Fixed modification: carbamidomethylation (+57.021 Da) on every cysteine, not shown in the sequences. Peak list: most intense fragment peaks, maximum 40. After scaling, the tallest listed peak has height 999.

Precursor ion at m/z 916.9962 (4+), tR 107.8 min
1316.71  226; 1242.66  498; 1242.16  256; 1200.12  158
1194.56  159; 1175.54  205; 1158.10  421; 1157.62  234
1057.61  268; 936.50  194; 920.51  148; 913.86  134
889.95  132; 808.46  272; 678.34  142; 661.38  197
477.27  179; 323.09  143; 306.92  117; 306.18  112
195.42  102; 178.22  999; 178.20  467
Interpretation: AGLTLKPQTFPLTVTNRPMMDVAFVQFLASVSGK
Confidence in the match: possible
Assigned peaks: y5 at 477.27 | y7 at 661.38 | y8 at 808.46 | y9 at 936.50 | b10 at 1057.61 | b23^2 at 1242.16 | b23^2 13C at 1242.66

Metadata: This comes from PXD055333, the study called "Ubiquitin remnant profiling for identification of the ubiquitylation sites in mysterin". organism=Homo sapiens. Sample details: strain: HEK293T; material: cells; genotype: mysterin RING finger mutant (H4014N) overexpression; extract: K-ε-GG ubiquitin remnant peptide enrichment. The protein sample was treated with trypsin for digestion. The mass spectrometer used was Orbitrap Fusion Lumos, with HCD as the fragmentation method.